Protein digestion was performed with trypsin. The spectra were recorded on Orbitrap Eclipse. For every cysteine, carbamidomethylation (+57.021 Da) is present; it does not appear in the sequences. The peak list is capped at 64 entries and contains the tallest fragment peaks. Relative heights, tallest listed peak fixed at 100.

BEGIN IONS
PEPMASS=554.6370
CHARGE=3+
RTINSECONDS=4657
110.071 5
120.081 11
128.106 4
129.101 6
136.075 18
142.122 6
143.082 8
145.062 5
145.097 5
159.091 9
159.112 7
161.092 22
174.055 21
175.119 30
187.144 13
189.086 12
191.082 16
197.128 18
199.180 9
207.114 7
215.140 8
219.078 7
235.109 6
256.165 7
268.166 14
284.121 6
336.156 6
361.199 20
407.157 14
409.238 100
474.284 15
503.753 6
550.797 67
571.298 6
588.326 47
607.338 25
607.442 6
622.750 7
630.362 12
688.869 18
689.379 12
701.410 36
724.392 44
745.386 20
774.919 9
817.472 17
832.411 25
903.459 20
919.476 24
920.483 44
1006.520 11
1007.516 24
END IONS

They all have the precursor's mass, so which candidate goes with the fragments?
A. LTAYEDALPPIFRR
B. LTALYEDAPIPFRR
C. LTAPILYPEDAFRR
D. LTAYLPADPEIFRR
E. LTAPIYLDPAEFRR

D. Matching b and y ions: 6 for A, 6 for B, 5 for C, 9 for D and 6 for E.

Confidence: 0.99
Peak labels:
120.081 F immonium
136.075 Y immonium
175.119 y1
187.144 a2
197.128 b2-18
207.114 internal AY-28
215.140 b2
235.109 internal AY
268.166 b3-18
336.156 internal TAY
409.238 y6^2
550.797 y9^2
607.338 y10^2
688.869 y11^2
724.392 y12^2
774.919 y13^2
817.472 y6